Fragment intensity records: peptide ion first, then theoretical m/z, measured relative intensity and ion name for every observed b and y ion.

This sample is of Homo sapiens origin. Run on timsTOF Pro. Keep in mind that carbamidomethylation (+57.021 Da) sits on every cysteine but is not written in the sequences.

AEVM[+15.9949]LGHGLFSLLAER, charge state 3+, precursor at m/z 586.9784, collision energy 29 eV
300.16 624 b3
304.16 830 y2
375.20 945 y3
377.68 89 b7^2+
447.19 357 b4
488.28 999 y4
536.27 722 b10^2+
571.82 553 y10^2+
600.33 482 y11^2+
601.37 232 y5
617.30 419 b6
656.87 919 y12^2+
688.40 651 y6
730.39 803 y13^2+
754.36 268 b7
779.92 749 y14^2+
811.38 508 b8
835.47 490 y7
844.45 330 y15^2+
924.46 437 b9
948.55 107 y8
1005.57 375 y9
1071.53 285 b10
1142.63 446 y10
1158.56 214 b11
1199.65 401 y11

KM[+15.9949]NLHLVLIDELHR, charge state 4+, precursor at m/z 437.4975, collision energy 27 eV
252.14 404 b4^2+
312.18 878 y2
320.67 999 b5^2+
377.21 791 b6^2+
390.18 237 b3
425.26 560 y3
426.74 347 b7^2+
448.25 606 y7^2+
503.26 312 b4
554.30 670 y4
554.33 497 y9^2+
597.34 271 b10^2+
622.86 254 y10^2+
640.32 883 b5
661.86 231 b11^2+
669.33 878 y5
753.41 341 b6
782.42 318 y6
895.50 519 y7
994.57 237 y8

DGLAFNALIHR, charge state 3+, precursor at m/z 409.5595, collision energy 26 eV
286.14 274 b3
305.20 612 y5^2+
312.18 693 y2
362.22 451 y6^2+
425.26 999 y3
435.75 505 y7^2+
471.27 387 y8^2+
504.25 349 b5
538.35 908 y4
556.32 279 y10^2+
609.38 843 y5
689.33 199 b7
723.43 596 y6
870.49 311 y7
941.53 145 y8

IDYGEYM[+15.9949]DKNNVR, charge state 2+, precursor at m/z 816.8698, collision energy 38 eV
229.12 436 b2
274.19 500 y2
388.23 481 y3
392.18 500 b3
449.20 781 b4
502.27 527 y4
578.25 645 b5
630.37 999 y5
741.31 418 b6
745.40 872 y6
888.34 581 b7
892.43 509 y7
1055.49 445 y8
1131.47 599 b9
1184.54 345 y9
1241.56 481 y10
1245.51 336 b10
1404.62 390 y11
1458.62 354 b12

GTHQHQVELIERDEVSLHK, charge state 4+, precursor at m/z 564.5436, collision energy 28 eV
281.13 391 b5^2+
284.17 437 y2
296.14 274 b3
345.16 391 b6^2+
394.69 585 b7^2+
397.26 162 y3
424.19 225 b4
459.21 234 b8^2+
484.29 239 y4
492.27 185 y8^2+
515.76 288 b9^2+
556.79 279 y9^2+
561.25 999 b5
572.30 441 b10^2+
583.36 283 y5
613.33 342 y10^2+
669.87 310 y11^2+
689.31 203 b6
712.40 166 y6
714.87 279 b12^2+
734.39 369 y12^2+
783.93 396 y13^2+
788.38 162 b7
827.43 45 y7
836.91 410 b14^2+
847.96 288 y14^2+
886.44 180 b15^2+
916.49 428 y15^2+
917.42 45 b8
929.96 288 b16^2+
980.52 126 y16^2+
983.53 211 y8
986.50 342 b17^2+
1143.59 283 b10